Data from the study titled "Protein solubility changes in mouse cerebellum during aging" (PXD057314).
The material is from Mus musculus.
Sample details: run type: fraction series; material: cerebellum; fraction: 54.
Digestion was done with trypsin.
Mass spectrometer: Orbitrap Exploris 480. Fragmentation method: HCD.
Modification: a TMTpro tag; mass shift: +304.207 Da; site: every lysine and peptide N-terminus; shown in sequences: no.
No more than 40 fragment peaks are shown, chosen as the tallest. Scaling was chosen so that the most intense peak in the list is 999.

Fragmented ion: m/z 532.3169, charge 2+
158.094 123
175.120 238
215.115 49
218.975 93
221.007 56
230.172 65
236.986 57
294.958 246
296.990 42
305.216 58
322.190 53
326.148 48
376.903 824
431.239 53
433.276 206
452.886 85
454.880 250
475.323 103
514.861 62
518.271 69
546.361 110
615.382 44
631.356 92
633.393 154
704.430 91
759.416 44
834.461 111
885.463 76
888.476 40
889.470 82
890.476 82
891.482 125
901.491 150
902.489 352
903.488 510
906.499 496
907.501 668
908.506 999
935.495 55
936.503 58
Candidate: QISAQGR
Reliability: 99%
Molecular formula: C38[13C]7H79N13[15N]2O14 | Monoisotopic mass: 1062.6106 Da | Precursor error: +8.1 ppm | Explained intensity: 18% | Backbone bonds with an ion: 5 of 6 | From protein: Serine/threonine-protein kinase DCLK2 (Dclk2, Q6PGN3) | Order not fixed by the main ion series: Q5-G6
Assigned peaks: {"y1": 175.120, "y4": 431.239, "y5": 518.271, "y6": 631.356, "b1": 433.276, "b2": 546.361, "b3": 633.393, "b4": 704.430, "y1-NH3": 158.094, "y2-NH3": 215.115, "b3-H2O": 615.382, "whole tag": 305.216}